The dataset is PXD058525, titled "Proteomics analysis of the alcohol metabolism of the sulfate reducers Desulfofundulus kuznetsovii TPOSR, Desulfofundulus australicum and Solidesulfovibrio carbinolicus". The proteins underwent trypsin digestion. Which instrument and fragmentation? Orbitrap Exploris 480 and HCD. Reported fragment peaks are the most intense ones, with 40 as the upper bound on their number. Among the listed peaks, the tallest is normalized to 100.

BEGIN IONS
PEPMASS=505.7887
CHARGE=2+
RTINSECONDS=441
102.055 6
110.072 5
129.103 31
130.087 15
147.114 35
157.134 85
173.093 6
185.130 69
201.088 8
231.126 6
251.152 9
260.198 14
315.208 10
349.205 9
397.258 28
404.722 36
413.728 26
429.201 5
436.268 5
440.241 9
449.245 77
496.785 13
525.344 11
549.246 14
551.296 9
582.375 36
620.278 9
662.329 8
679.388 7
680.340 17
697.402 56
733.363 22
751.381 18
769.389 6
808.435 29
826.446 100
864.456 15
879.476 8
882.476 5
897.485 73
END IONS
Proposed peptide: LAEDGKHLK, probability 0.99
Formula: C44H75N13O14; Error: +7.1 ppm; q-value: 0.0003; From protein: Co-chaperonin GroES (groES, A0A4P6HPJ2); Stretches of unproven order: G5-K6
Fragment matches: 102.055 -> E immonium, 110.072 -> H immonium, 129.103 -> y1-H2O, 130.087 -> y1-NH3, 147.114 -> y1, 157.134 -> a2, 173.093 -> internal AE-CO, 185.130 -> b2, 201.088 -> internal AE, 251.152 -> internal HL, 260.198 -> y2, 349.205 -> y6 2+, 397.258 -> y3, 404.722 -> y7-H2O 2+, 413.728 -> y7 2+, 429.201 -> b4, 436.268 -> internal GKHL, 440.241 -> y8-H2O 2+, 449.245 -> y8 2+, 496.785 -> p-H2O 2+, 582.375 -> y5, 679.388 -> y6-H2O, 697.402 -> y6, 733.363 -> b7-H2O, 751.381 -> b7, 808.435 -> y7-H2O, 826.446 -> y7, 864.456 -> b8, 879.476 -> y8-H2O, 897.485 -> y8